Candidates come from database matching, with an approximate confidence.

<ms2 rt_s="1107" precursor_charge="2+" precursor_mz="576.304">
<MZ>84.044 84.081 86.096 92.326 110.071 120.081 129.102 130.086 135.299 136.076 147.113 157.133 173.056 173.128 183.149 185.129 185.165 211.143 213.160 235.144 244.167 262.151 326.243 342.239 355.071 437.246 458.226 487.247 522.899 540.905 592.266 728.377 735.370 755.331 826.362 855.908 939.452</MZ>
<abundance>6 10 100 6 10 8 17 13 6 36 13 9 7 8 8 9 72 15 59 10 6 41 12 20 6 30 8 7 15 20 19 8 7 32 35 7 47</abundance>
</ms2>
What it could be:
1. LVLAYNTDSR (prob. 99%)
Mods: none; Monoisotopic mass: 1150.5982 Da; Matched intensity: 64%; Cleavages seen: 5 of 9; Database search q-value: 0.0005; Precursor neutral mass: 1150.593 Da; Residues the ladder does not order: L1-V2, N6-D8, S9-R10
Fragment matches: 86.096 = imm(L/I), 136.076 = imm(Y), 157.133 = int LA-CO, 185.129 = int LA, 185.165 = a2, 213.160 = b2, 262.151 = y2, 326.243 = b3, 592.266 = y5, 755.331 = y6, 826.362 = y7, 939.452 = y8

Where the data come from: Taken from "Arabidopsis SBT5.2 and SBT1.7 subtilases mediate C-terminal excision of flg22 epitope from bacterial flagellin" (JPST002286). The sample: organism: Arabidopsis thaliana; strain: Columbia; material: native 2D gel piece of submerged culture medium; genotype: wild type; medium: B5 liquid medium with 1% sucrose; extract: in-gel Lys-C/trypsin digest. Digest: trypsin. Instrument: Q Exactive, HCD.